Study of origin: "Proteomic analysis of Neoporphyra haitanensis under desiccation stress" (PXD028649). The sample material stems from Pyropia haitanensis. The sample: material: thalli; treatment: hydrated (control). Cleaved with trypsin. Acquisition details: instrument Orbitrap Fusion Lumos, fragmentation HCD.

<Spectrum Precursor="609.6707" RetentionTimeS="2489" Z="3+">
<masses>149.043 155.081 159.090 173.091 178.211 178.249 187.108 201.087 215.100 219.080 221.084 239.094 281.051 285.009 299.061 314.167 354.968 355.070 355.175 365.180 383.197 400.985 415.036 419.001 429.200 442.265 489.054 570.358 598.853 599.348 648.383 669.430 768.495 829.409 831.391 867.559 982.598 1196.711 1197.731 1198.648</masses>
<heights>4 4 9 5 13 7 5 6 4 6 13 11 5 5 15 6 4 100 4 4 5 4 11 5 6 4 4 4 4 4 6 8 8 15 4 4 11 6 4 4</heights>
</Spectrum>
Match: EALSMVDVDVVVKPTPK
Match confidence: 99%
Molecular formula: C81H139N19O26S; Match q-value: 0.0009; From protein: Uncharacterized protein (I4F81_004393, A0ACC3BW55); Protein positions: 91-107; Stretches of unproven order: E1-A2, S4-M5, D7-V8, P14-K17
What each peak is:
- 442.265: y4
- 570.358: y5
- 669.430: y6
- 768.495: y7
- 867.559: y8
- 982.598: y9
- 598.853: y11²⁺
- 648.383: y12²⁺
- 201.087: b2
- 314.167: b3
- 383.197: b4-H2O
- 173.091: a2
- 429.200: internal VDVD